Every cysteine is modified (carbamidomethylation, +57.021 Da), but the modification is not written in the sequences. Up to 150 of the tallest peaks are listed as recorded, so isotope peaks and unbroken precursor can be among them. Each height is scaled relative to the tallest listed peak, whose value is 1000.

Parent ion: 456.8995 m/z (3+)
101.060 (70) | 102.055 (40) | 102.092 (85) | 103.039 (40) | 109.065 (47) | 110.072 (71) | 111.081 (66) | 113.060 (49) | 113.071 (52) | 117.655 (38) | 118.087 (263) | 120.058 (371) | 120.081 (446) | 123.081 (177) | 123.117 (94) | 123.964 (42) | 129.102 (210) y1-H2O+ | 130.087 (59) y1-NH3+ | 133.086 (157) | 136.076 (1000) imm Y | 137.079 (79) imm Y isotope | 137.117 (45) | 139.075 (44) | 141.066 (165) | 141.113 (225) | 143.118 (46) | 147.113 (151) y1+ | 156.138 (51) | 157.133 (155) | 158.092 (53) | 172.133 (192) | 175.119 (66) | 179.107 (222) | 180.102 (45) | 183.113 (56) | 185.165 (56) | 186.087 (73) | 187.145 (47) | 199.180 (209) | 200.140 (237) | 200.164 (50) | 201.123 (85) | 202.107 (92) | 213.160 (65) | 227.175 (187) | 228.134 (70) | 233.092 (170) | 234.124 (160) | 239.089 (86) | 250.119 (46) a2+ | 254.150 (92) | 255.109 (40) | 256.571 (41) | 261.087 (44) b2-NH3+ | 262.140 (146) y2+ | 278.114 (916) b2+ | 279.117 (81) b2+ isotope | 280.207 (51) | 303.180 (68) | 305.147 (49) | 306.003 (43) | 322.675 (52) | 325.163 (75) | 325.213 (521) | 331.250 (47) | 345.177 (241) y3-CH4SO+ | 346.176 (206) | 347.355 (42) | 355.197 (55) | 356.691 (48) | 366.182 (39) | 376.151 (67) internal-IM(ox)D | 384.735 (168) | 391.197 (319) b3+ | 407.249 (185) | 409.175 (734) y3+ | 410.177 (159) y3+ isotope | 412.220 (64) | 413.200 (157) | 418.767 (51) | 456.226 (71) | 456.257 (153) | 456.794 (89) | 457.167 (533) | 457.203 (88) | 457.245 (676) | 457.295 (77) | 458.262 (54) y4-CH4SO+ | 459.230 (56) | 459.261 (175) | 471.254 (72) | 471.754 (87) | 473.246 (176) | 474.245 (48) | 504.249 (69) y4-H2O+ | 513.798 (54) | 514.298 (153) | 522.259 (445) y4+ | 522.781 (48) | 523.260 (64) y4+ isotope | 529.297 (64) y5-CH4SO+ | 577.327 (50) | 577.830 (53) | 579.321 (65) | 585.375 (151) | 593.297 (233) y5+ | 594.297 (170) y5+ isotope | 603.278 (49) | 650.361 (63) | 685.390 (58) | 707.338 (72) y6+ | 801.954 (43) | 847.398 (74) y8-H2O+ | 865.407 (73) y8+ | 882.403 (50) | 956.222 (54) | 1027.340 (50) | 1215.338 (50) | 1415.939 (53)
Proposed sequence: YNILGTNAIM(ox)DK [0.99]
PTMs: oxidation on M10
Matched intensity: 35%
From protein: Heterogeneous nuclear ribonucleoprotein U-like protein 1 (HNRNPUL1, Q9BUJ2)
Species: Homo sapiens
Measured neutral mass: 1367.677 Da

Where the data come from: Sample organism: Homo sapiens. Experimental condition: strain: Kit225; material: T-cells; silac mix: unstimulated (light), IL-2 5 min (medium), IL-15 5 min (heavy); method: triple SILAC, Q Exactive; extract: phosphotyrosine immunoprecipitation. The enzyme used for digestion was trypsin. Dissociation method: HCD.